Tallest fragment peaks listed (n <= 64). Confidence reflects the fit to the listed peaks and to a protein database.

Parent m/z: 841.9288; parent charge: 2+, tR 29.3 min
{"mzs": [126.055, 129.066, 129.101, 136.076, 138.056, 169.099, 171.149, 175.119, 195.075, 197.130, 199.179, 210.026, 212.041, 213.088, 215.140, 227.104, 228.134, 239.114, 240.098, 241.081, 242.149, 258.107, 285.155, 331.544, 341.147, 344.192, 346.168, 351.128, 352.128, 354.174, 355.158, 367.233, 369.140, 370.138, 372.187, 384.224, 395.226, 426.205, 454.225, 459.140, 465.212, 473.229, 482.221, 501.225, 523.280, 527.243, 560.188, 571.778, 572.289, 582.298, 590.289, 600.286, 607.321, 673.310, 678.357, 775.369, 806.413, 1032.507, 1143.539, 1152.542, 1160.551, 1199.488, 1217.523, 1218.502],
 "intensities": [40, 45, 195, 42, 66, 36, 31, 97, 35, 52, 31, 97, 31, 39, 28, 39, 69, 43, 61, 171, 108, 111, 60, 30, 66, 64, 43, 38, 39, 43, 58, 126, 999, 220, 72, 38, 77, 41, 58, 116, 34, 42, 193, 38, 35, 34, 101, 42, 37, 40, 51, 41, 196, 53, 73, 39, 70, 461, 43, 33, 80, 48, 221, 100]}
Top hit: [-17.0265]-QGLLQQPEQAPFTSR
How sure: 0.99
Elemental formula: C74H115N21O24
Error: +0.4 ppm
Intensity explained: 27%
Cleavages seen: 7 of 14
Source protein: HECT domain E3 ubiquitin protein ligase 4 (Hectd4, E9Q2E4)
Matched peaks: 175.119 y1 | 607.321 y5 | 678.357 y6 | 806.413 y7 | 1032.507 y9 | 1160.551 y10 | 395.226 b4 | 523.280 b5 | 346.168 y3-NH3 | 590.289 y5-NH3 | 1143.539 y10-NH3 | 571.778 y10-H2O^2 | 367.233 a4 | 354.174 int. QQP | 355.158 int. QPE | 572.289 y10-H2O^2 iso1

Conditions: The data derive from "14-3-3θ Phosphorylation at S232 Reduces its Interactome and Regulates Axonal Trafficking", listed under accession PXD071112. The analysed material came from Mus musculus. The sample: material: cerebral cortex; genotype: Cre control; sex: male; time: 3 months of age; extract: anti-14-3-3θ immunoprecipitation. Digestion of the proteins employed trypsin. The spectra come from LTQ Orbitrap Velos, and fragmentation was by HCD.